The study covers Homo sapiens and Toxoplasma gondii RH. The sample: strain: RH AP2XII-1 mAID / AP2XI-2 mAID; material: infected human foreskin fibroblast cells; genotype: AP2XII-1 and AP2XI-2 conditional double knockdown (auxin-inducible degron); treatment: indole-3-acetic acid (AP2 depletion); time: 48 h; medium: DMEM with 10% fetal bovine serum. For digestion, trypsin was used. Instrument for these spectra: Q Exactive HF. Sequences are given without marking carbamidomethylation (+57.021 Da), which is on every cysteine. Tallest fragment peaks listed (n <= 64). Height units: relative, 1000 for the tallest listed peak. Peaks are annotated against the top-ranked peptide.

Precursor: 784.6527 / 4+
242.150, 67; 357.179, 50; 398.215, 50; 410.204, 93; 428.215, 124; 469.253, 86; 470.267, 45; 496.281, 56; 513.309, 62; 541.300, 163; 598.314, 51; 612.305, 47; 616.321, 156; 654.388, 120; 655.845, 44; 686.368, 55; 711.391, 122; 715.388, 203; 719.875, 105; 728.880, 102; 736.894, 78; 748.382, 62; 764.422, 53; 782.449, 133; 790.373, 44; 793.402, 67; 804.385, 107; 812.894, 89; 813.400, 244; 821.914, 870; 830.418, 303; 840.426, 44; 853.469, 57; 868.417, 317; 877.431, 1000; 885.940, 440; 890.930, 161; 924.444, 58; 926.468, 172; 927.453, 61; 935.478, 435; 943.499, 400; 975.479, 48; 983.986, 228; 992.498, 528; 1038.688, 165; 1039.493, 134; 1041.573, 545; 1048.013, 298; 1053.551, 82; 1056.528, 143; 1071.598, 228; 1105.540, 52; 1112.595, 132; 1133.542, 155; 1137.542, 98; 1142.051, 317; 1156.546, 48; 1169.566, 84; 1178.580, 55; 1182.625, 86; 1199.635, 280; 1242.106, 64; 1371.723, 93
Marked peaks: 398.22 is y3, 469.25 is y4, 616.32 is y5, 715.39 is y6, 830.42 is y7, 943.50 is y8, 1071.60 is y9, 728.88 is y12 2+, 793.40 is y13 2+, 821.91 is y14 2+, 885.94 is y15 2+, 935.48 is y16 2+, 992.50 is y17 2+, 1056.53 is y18 2+, 1142.05 is y20 2+, 242.15 is b3, 428.22 is b5, 541.30 is b6, 654.39 is b7, 782.45 is b9, 853.47 is b10, 813.40 is y7-NH3, 926.47 is y8-NH3, 1182.63 is y10-NH3, 655.85 is y11-NH3 2+, 719.88 is y12-H2O 2+, 877.43 is y15-NH3 2+, 983.99 is y17-NH3 2+, 1048.01 is y18-NH3 2+, 1133.54 is y20-NH3 2+, 410.20 is b5-H2O, 764.42 is b9-H2O, 357.18 is internal-GLAD
Leading candidate: AGLADILGAAGNQNVQGEEQQKLDVFANHK
Est. probability: 99%
Next best: -
Modifications: none
Chemical formula: C134H215N41O46
Precursor error: +2.3 ppm
Intensity explained: 69%
Bond coverage: 20 of 29
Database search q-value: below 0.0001
Species: Toxoplasma gondii
Order not shown by the fragments: A1-L3, A4-D5, G8-A9, G11-N12, E19-Q21, N28-K30